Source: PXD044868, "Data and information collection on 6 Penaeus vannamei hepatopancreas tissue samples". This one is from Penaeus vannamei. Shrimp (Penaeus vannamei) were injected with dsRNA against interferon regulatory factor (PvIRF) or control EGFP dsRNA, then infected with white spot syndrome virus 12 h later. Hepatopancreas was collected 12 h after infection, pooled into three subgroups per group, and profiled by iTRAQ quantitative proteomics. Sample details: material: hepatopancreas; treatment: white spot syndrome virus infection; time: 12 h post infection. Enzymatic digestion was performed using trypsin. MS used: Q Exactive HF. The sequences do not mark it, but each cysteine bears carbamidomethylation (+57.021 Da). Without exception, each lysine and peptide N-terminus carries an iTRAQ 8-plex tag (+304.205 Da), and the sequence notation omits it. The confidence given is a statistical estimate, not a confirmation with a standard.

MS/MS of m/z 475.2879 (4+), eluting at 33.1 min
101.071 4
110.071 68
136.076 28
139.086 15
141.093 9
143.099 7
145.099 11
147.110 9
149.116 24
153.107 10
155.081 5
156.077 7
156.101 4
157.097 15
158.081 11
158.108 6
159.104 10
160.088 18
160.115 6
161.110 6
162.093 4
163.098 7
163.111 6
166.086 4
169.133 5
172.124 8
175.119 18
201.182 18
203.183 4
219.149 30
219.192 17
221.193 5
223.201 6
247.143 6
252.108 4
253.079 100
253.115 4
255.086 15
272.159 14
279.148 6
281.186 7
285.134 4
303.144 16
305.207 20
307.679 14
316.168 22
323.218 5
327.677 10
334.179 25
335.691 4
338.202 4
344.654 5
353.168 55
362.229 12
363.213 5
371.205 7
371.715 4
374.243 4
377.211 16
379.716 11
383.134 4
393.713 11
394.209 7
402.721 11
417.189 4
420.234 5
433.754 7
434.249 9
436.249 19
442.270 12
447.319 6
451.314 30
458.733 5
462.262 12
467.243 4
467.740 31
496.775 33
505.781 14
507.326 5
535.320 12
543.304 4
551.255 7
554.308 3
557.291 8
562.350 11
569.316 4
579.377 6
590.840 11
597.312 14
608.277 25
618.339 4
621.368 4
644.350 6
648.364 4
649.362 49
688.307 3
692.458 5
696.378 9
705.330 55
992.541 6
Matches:
#1 HPDVLGSPVIQK (prob. 99%)
Modifications: only the fixed ones
Formula: C72[13C]14H144N22[15N]2O23
Matched intensity: 19%
Backbone bonds with an ion: 10 of 11
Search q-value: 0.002
Labelled peaks: Q immonium at 101.071 | H immonium at 110.071 | b3 2+ at 327.677 | b4 2+ at 377.211 | b5 2+ at 433.754 | b1 at 442.270 | y1 at 451.314 | b6 2+ at 462.262 | b7-H2O 2+ at 496.775 | b7 2+ at 505.781 | b8 2+ at 554.308 | y2-NH3 at 562.350 | y2 at 579.377 | y3 at 692.458 | b7-H2O at 992.541